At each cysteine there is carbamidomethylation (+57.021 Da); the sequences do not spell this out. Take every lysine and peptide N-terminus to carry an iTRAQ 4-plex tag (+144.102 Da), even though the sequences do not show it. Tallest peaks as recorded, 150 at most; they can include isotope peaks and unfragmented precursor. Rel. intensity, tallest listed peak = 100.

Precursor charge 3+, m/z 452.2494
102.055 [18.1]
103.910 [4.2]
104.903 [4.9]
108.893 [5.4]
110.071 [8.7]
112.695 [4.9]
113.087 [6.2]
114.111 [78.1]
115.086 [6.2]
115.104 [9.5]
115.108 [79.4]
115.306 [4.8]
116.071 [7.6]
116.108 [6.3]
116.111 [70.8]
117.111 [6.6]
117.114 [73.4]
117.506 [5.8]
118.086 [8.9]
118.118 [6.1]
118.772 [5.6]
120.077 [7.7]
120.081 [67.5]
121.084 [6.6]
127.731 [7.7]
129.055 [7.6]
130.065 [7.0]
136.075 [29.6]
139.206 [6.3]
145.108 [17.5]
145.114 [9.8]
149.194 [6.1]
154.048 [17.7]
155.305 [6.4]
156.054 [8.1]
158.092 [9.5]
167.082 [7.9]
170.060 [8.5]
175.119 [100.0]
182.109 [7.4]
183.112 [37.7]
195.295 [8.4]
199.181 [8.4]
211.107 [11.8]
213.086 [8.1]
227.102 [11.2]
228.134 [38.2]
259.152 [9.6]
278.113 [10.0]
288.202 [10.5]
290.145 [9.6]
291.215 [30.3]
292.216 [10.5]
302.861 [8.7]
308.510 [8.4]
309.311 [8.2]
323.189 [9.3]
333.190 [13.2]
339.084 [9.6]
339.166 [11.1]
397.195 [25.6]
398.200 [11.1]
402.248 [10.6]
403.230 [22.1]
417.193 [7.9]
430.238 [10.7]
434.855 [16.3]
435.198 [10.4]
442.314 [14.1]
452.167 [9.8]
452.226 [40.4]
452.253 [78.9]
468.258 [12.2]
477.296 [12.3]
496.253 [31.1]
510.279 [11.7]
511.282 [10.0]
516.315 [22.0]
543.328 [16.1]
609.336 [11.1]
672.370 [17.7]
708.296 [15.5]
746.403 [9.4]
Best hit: TSYLTELIDR
Confidence: very strong
PTMs: only the fixed ones; Formula: C57[13C]3H99N14[15N]O20; Calculated mass: 1353.7262 Da; Matched intensity: 49%; Backbone bonds with an ion: 7 of 9; Residues the ladder does not order: T1-S2, T5-E6
Assignments:
imm E 102.055
reporter 114.111
reporter 115.104
reporter 115.108
reporter 116.108
reporter 116.111
reporter 117.111
reporter 117.114
reporter 13C 118.118
imm Y 136.075
tag ion 145.108
y1-NH3 158.092
y1 175.119
y2 290.145
b2 333.190
y3 403.230
p+++ 452.253
a3 468.258
b3 496.253
y4 516.315
b4 609.336
y6 746.403

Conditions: Organism(s): Mus musculus. The proteins had been digested by trypsin. The instrument was Q Exactive.